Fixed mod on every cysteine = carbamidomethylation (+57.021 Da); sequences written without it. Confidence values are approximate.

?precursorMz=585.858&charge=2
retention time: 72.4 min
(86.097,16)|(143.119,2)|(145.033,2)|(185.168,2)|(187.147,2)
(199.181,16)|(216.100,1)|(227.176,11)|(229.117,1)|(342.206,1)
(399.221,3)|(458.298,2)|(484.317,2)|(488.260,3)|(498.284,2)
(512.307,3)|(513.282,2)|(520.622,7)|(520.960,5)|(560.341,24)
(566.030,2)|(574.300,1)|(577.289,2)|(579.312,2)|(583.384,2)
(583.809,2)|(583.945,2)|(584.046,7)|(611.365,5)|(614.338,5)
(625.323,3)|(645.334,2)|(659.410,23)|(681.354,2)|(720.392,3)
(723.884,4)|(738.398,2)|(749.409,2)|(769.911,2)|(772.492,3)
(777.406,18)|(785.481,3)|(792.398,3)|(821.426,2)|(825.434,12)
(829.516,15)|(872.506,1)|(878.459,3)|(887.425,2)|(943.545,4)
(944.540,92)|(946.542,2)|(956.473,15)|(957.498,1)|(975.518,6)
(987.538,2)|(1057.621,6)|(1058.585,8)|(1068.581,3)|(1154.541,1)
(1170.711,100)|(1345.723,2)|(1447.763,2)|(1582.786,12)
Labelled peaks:
m/z 659.410: y5
m/z 772.492: y6 +L
m/z 829.516: y7 +G
m/z 944.540: y8 +D
m/z 1057.621: y9 +L
m/z 227.176: b2 +IL
m/z 342.206: b3 +D
m/z 399.221: b4 +G
m/z 512.307: b5 +L
m/z 199.181: a2
m/z 484.317: a5
m/z 1170.711: parent
m/z 86.097: immonium L/I
Proposed sequence: ILDGLARTRR (tentative, 50%) or IIDGLARTRR (tentative, 50%)

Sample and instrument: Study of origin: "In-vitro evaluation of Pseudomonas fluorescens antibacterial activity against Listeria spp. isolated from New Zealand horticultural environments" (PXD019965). Sample organism: Pseudomonas fluorescens. Conditions of this sample: material: cells; medium: BHI broth; time: 24 h growth; extract: whole-cell lysate, tryptic digest. The proteins were cleaved with trypsin. Spectra were acquired on TripleTOF 6600.